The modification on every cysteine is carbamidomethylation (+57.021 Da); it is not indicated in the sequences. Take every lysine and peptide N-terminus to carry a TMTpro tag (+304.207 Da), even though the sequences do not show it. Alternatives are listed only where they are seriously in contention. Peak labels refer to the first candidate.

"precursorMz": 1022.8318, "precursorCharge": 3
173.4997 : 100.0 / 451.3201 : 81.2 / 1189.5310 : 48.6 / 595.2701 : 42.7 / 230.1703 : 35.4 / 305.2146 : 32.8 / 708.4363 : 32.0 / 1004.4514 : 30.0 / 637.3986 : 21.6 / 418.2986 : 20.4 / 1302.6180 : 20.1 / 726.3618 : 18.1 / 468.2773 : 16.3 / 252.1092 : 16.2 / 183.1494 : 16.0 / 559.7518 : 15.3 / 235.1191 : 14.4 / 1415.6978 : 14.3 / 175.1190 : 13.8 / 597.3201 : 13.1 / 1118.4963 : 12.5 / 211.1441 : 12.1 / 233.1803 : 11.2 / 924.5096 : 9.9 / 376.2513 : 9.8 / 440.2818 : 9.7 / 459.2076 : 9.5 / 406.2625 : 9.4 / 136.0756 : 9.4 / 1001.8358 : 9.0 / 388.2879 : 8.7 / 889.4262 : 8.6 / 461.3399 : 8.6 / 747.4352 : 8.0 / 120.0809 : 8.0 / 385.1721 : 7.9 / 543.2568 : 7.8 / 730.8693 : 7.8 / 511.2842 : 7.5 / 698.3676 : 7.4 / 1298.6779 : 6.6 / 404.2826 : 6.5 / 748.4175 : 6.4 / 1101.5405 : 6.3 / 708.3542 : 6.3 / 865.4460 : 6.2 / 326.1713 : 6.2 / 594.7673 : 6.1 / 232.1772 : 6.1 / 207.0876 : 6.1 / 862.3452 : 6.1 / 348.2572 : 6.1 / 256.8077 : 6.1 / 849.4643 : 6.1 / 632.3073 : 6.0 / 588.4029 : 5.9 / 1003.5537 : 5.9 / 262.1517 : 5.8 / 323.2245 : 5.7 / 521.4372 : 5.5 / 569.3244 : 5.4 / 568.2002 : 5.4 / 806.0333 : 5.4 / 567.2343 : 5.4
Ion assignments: 451.3201 is y1+ +K | 637.3986 is y2+ +W | 708.4363 is y3+ +A | 924.5096 is y5+ +TD | 511.2842 is y6++ +P | 468.2773 is b1+ +Y | 597.3201 is b2+ +E | 726.3618 is b3+ +E | 889.4262 is b4+ +Y | 1004.4514 is b5+ +D | 1118.4963 is b6+ +N | 1189.5310 is b7+ +A | 1302.6180 is b8+ +I | 1415.6978 is b9+ +I | 1003.5537 is y6-H2O+ | 708.3542 is b3-H2O+ | 440.2818 is a1+ | 569.3244 is a2+ | 698.3676 is a3+ | 235.1191 is int HP | 252.1092 is int NH | 385.1721 is int PTDA | 136.0756 is imm(Y) | 305.2146 is cleaved tag
Suggested sequence: YEEYDNAIITMM(ox)NHPTDAWK (confidence 0.55) or YEEYDNAIITM(ox)MNHPTDAWK (confidence 0.45)
Source protein: Clathrin heavy chain 1 (Cltc, P11442) | Protein's organism: Rattus norvegicus

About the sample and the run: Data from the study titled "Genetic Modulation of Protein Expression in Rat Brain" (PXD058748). The origin of the sample is Rattus norvegicus. Enzyme used for proteolysis: trypsin. MS/MS on Orbitrap Fusion, fragmentation by HCD.